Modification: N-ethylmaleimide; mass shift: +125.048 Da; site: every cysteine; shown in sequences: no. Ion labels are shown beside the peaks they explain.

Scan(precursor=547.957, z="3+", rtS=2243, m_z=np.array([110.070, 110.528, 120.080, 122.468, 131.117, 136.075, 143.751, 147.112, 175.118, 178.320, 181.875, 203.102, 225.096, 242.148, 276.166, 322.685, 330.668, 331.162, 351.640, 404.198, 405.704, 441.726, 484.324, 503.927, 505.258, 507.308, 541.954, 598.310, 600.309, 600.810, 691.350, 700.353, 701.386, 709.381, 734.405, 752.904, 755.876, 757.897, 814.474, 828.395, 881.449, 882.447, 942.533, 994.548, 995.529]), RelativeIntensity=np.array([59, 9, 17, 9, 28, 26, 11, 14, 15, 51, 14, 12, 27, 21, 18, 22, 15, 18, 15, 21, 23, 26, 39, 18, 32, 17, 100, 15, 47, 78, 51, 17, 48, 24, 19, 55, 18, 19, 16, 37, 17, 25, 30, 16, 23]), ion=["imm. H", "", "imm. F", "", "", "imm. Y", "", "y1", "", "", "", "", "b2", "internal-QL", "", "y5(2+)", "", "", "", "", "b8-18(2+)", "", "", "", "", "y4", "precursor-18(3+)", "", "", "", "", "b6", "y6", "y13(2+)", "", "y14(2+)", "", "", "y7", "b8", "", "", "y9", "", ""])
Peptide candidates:
1) HSAYQLGALGHGFRK, 99%
Modified residues: none; Formula: C74H112N24O19; Calculated mass: 1640.8536 Da; Matched intensity: 45%; Precursor neutral mass: 1640.849 Da; Order not shown by the fragments: A3-L6, G7-A8, G12-R14

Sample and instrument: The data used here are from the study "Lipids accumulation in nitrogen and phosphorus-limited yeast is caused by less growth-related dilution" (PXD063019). Organisms in this study: Yarrowia lipolytica and Rhodotorula toruloides. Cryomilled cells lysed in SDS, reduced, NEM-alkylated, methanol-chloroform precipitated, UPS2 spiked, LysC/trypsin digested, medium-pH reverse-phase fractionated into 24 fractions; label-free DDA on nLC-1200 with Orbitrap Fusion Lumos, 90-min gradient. Proteolysis: trypsin. Fragmentation technique: HCD.